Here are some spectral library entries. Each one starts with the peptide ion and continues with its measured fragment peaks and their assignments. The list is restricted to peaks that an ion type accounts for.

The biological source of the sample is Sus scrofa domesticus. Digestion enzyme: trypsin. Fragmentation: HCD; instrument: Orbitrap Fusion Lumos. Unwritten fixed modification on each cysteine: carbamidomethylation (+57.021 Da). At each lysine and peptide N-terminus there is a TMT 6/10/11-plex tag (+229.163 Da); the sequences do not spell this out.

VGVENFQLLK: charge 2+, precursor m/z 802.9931
[120.081,14] <Imm-F>
[230.170,100] <tag ion>
[301.243,13] <a1>
[329.238,11] <b1>
[376.276,32] <y1>
[386.260,17] <b2>
[457.333,7] <a3>
[485.328,10] <b3>
[489.359,13] <y2>
[586.375,4] <a4>
[602.442,8] <y3>
[614.370,10] <b4>
[700.418,2] <a5>
[713.474,2] <y4-NH3>
[728.412,15] <b5>
[730.501,3] <y4>
[847.485,8] <a6>
[875.480,7] <b6>
[877.568,4] <y5>
[975.542,5] <a7>
[986.508,2] <b7-NH3>
[991.610,3] <y6>
[1003.537,14] <b7>
[1088.625,3] <a8>
[1116.620,6] <b8>
[1229.711,2] <b9>
[1276.741,2] <y9>
Match confidence: 0.99